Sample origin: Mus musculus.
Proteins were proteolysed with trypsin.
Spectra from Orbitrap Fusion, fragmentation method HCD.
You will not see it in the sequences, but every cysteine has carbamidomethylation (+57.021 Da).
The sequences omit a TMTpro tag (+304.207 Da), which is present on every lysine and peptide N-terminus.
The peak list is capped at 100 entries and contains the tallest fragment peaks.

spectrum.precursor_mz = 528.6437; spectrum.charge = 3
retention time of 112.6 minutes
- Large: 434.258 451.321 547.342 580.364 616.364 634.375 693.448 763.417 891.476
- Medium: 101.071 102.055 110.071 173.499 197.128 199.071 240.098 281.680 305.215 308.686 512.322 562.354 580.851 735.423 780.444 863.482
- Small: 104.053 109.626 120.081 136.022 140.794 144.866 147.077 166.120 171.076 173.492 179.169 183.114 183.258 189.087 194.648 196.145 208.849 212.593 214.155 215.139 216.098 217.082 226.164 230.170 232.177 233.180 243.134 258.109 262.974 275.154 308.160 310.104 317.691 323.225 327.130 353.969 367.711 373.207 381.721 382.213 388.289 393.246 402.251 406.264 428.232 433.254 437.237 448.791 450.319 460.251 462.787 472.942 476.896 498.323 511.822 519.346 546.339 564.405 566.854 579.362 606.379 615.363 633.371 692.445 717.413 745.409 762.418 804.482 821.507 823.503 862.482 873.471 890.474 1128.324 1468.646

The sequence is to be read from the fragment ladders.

The precursor appears at m/z 528.6437 with charge 3+; its neutral mass is 1582.909 Da.

With water plus a proton (19.018) as the starting point, the y ladder from the C-terminus reads:
y1 451.321: +432.303 = K(+304.21)
y2 580.364: +129.043 = E
y3 693.448: +113.084 = L/I
y4 821.507: +128.059 = Q
Remaining mass between the last y ion and MH+: 762.41 = a gap of unknown composition

b ions: N-terminus first, starting mass one proton (1.007):
b1 434.258: +433.251 = E with the terminal +304.21
b2 547.342: +113.084 = L/I
b3 634.375: +87.033 = S
b4 763.417: +129.042 = E
b5 891.476: +128.059 = Q
Last b -> MH+ - H2O (whole peptide): 674.43 = a gap of unknown composition

Matched peptide: ELSEQIEK. Calculated mass: 1582.906 Da. Caveat: nothing in these steps tells L from I.

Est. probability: 0.99
Interpreted peaks: 451.321 -> y1 | 226.164 -> y1²⁺ | 580.364 -> y2 | 693.448 -> y3 | 821.507 -> y4 | 434.258 -> b1 | 547.342 -> b2 | 634.375 -> b3 | 763.417 -> b4 | 891.476 -> b5 | 562.354 -> y2-H2O | 281.680 -> y2-H2O²⁺ | 804.482 -> y4-NH3 | 402.251 -> y4-H2O²⁺ | 616.364 -> b3-H2O | 745.409 -> b4-H2O | 873.471 -> b5-H2O | 406.264 -> a1 | 519.346 -> a2 | 606.379 -> a3 | 735.423 -> a4 | 863.482 -> a5 | 189.087 -> internal SE-CO | 199.071 -> internal SE-H2O | 215.139 -> internal IE-CO | 217.082 -> internal SE | 240.098 -> internal EQ-H2O | 243.134 -> internal IE | 258.109 -> internal EQ | 101.071 -> Imm-Q | 102.055 -> Imm-E | 305.215 -> tag ion